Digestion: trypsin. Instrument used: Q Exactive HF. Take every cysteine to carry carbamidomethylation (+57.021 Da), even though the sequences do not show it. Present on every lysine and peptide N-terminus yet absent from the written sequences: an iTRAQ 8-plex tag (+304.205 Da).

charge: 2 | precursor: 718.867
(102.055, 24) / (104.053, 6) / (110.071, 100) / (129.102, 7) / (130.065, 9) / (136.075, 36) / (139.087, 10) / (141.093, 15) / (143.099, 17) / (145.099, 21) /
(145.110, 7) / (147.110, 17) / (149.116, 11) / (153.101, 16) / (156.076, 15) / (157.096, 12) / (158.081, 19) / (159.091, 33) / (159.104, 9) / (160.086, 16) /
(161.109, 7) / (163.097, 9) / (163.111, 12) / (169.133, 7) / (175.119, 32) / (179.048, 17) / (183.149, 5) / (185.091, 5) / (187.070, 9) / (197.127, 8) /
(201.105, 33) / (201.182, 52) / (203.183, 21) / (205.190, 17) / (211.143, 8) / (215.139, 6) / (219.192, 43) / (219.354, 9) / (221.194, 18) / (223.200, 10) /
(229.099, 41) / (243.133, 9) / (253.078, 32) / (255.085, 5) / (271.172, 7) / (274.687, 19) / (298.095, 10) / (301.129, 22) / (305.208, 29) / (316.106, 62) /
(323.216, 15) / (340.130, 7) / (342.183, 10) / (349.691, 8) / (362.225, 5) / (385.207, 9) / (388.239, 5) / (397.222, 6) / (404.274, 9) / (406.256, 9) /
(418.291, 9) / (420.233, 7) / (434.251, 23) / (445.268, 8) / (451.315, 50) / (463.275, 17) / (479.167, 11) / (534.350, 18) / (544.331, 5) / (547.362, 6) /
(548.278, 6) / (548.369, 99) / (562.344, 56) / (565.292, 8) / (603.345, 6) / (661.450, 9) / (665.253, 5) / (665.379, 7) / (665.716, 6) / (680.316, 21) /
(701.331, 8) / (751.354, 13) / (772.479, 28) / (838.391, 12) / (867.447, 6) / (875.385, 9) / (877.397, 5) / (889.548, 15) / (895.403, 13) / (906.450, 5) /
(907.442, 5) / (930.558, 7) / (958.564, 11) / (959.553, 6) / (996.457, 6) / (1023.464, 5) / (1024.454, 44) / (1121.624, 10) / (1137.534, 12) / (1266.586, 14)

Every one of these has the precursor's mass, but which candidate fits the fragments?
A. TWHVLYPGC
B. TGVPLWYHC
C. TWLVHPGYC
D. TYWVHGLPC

B - TGVPLWYHC. The number of matched b and y ions is 2 for A, 11 for B, 2 for C and 2 for D.

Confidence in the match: 99%
What each peak is: 179.05 (y1), 316.11 (y2), 479.17 (y3), 665.25 (y4), 875.39 (y6), 406.26 (b1), 463.28 (b2), 562.34 (b3), 772.48 (b5), 958.56 (b6), 1121.62 (b7), 298.10 (y2-H2O), 445.27 (b2-H2O), 544.33 (b3-H2O), 534.35 (a3), 397.22 (int PLW), 110.07 (imm. H), 136.08 (imm. Y), 159.09 (imm. W)